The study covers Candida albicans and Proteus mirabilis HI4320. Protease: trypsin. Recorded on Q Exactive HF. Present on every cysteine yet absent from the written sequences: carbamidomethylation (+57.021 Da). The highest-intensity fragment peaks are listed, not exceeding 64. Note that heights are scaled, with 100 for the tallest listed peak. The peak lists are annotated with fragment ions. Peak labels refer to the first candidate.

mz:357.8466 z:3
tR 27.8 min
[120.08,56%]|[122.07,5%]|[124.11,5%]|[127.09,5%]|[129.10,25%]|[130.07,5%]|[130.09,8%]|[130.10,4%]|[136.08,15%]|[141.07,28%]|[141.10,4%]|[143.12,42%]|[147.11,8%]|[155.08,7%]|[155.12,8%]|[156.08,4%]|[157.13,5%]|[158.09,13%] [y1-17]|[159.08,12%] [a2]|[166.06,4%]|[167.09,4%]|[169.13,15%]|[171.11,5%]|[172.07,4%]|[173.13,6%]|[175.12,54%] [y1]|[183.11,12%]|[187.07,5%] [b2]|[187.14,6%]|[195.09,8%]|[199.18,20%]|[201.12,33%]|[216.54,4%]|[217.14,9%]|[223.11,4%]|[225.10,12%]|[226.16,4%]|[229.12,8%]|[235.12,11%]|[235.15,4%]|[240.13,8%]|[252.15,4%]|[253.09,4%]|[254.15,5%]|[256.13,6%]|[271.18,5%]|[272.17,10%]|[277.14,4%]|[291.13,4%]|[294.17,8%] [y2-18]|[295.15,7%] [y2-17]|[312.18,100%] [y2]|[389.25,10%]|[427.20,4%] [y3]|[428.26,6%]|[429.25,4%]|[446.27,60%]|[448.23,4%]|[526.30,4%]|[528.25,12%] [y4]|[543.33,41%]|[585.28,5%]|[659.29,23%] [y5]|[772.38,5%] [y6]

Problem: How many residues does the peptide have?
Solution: 9 residues long.

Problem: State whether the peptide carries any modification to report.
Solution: No reportable modification.

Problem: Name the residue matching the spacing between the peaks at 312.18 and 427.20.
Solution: Spacing 115.02 -> aspartate (D), residue mass 115.03.

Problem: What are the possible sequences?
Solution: ADLIMTDHR
Chance of being right: 99%

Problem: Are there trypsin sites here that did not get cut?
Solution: Missed sites: 0.

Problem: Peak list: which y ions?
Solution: y1, y2, y3, y4, y5 and y6.

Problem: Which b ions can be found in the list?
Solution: b2.

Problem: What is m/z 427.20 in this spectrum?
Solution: For m/z 427.20, the assignment is y3: the last 3 residues (DHR), charge 1+.